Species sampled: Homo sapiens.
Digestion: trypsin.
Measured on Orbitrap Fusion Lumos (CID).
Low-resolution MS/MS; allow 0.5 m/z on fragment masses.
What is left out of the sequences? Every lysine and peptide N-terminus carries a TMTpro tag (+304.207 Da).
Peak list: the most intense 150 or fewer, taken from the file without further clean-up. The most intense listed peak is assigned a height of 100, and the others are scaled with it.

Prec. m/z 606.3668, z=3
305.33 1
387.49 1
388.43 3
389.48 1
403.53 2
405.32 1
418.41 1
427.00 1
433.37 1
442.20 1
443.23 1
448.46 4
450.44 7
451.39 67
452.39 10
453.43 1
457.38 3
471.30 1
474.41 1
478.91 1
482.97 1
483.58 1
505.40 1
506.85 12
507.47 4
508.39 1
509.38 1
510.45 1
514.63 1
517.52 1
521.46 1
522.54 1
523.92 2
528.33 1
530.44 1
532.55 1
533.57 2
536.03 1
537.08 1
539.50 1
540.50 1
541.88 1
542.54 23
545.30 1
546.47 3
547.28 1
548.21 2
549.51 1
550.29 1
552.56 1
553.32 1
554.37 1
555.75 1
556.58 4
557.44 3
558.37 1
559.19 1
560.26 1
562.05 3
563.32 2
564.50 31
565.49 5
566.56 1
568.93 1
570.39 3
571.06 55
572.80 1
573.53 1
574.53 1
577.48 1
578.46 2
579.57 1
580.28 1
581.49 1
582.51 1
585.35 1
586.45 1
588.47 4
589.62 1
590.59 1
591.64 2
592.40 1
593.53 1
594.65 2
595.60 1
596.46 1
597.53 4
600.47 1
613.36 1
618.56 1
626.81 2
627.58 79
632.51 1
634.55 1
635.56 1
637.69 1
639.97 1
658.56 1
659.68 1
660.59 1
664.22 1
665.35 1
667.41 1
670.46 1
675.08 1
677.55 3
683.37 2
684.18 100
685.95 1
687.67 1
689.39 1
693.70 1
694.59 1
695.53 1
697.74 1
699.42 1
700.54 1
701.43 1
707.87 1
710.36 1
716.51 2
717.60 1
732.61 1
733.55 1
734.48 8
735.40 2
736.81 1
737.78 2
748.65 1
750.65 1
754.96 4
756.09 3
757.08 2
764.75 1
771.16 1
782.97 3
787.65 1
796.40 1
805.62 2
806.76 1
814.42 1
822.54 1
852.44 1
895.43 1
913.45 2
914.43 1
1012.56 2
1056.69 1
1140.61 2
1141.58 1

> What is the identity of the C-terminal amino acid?
Residue: lysine (K).

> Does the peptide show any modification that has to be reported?
No, nothing to report.

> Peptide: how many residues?
It has 12 residues.

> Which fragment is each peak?
y1 +K 451.39
y2 +L 564.50
y3 +L 677.55
y4 +G 734.48
b6 913.45
b6^2 457.38
b7^2 +V 506.85
b8^2 +A 542.54
b9^2 +G 571.06
b10^2 +L 627.58
b11^2 +L 684.18
b6-H2O^2 448.46
b9-H2O^2 562.05
y4+i 735.40
b6+i 914.43

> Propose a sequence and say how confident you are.
FSMGSVVAGLLK (99%)

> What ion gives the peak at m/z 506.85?
You are looking at b7^2 at m/z 506.85, which corresponds to the first 7 residues (FSMGSVV), charge 2+.

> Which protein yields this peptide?
Complex I assembly factor ACAD9, mitochondrial (ACAD9, Q9H845), residues 305 to 316.

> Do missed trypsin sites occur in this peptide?
No, none.

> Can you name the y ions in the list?
y1, y2, y3 and y4.